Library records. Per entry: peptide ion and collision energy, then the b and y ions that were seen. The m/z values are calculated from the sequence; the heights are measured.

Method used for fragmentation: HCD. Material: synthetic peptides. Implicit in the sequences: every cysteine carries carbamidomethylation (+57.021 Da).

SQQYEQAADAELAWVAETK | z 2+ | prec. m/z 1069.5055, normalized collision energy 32
147.113  23 = y1, 216.098  81 = b2, 248.160  37 = y2
344.156  63 = b3, 377.203  23 = y3, 448.240  100 = y4
507.220  17 = b4, 547.309  66 = y5, 636.262  34 = b5
733.388  49 = y6, 764.321  10 = b6, 804.425  33 = y7
816.399  3 = y15²⁺, 835.358  30 = b7, 906.395  7 = b8
917.509  30 = y8, 961.960  3 = y17²⁺, 1021.422  5 = b9
1046.552  31 = y9, 1092.459  5 = b10, 1117.589  39 = y10
1221.502  10 = b11, 1232.616  52 = y11, 1303.653  64 = y12
1334.586  4 = b12, 1374.690  44 = y13, 1502.749  19 = y14
1591.702  5 = b14, 1631.791  18 = y15, 1794.854  9 = y16

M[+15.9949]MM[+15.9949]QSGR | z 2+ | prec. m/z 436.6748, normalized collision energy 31
175.119  12 = y1, 232.140  27 = y2, 279.083  32 = b2
297.637  12 = y5²⁺, 319.172  65 = y3, 363.157  35 = y6²⁺
426.119  9 = b3, 447.231  100 = y4, 554.177  3 = b4
594.266  86 = y5, 641.209  1 = b5, 698.231  1 = b6
725.307  25 = y6

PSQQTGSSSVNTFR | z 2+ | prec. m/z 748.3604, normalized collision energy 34
175.119  16 = y1, 185.092  10 = b2, 313.151  11 = b3
322.187  4 = y2, 441.209  7 = b4, 699.834  100 = y13²⁺
773.342  5 = b8, 810.410  9 = y7, 897.442  4 = y8
954.464  17 = y9, 1055.512  21 = y10, 1183.570  4 = y11

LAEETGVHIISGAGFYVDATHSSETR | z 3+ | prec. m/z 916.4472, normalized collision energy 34
175.119  100 = y1, 185.128  32 = b2, 276.167  41 = y2
551.760  16 = y10²⁺, 579.273  54 = y5, 716.332  50 = y6
817.380  52 = y7, 837.410  35 = b8, 888.417  51 = y8
950.494  32 = b9, 1003.444  100 = y9, 1102.512  62 = y10
1265.576  24 = y11, 1335.690  39 = b14, 1482.759  20 = b15

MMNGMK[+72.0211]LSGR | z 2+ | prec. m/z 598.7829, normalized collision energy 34
175.119  8 = y1, 232.140  9 = y2, 263.088  14 = b2
316.690  1 = y5²⁺, 319.172  24 = y3, 377.131  3 = b3
382.210  3 = y6²⁺, 410.721  2 = y7²⁺, 432.257  32 = y4
434.153  5 = b4, 467.742  2 = y8²⁺, 632.373  37 = y5
763.413  13 = y6, 820.435  49 = y7, 934.477  100 = y8
1065.518  22 = y9

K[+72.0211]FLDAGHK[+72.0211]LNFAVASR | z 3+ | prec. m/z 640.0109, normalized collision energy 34
175.119  22 = y1, 262.151  8 = y2, 333.188  29 = y3
348.192  45 = b2, 421.214  2 = b7²⁺, 432.257  28 = y4
461.276  19 = b3, 503.294  43 = y5, 521.272  15 = b8²⁺
539.306  2 = y9²⁺, 576.303  7 = b4, 577.814  3 = b9²⁺
607.836  34 = y10²⁺, 634.835  5 = b10²⁺, 636.346  12 = y11²⁺
647.340  2 = b5, 650.362  33 = y6, 671.865  28 = y12²⁺
704.361  2 = b6, 708.370  3 = b11²⁺, 729.378  29 = y13²⁺
743.888  2 = b12²⁺, 764.405  75 = y7, 785.920  66 = y14²⁺
841.420  16 = b7, 859.455  44 = y15²⁺, 877.489  100 = y8
1041.536  5 = b8, 1077.605  77 = y9, 1154.620  3 = b9
1214.664  7 = y10, 1268.663  5 = b10, 1271.686  10 = y11
1342.723  4 = y12, 1457.750  5 = y13

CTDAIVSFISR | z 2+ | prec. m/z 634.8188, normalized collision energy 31
175.119  100 = y1, 262.086  17 = b2, 375.235  9 = y3
377.113  16 = b3, 448.150  16 = b4, 504.280  2 = y9²⁺
522.303  3 = y4, 561.234  1 = b5, 609.336  25 = y5
708.404  18 = y6, 821.488  11 = y7, 892.525  6 = y8
894.403  3 = b8, 1007.552  20 = y9, 1108.600  5 = y10

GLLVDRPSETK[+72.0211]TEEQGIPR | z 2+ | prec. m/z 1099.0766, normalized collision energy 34
171.113  11 = b2, 175.119  17 = y1, 272.172  33 = y2
284.197  31 = b3, 385.256  7 = y3, 570.336  23 = y5
654.393  29 = b6, 699.378  34 = y6, 828.421  14 = y7
850.434  100 = y14²⁺, 967.521  14 = b9, 1543.760  56 = y13
1627.817  16 = b14, 1925.981  11 = b17

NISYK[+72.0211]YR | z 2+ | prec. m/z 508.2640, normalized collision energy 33
175.119  18 = y1, 228.134  11 = b2, 315.166  3 = b3
338.182  5 = y2, 478.230  1 = b4, 538.298  9 = y3
701.362  17 = y4, 788.394  100 = y5, 901.478  1 = y6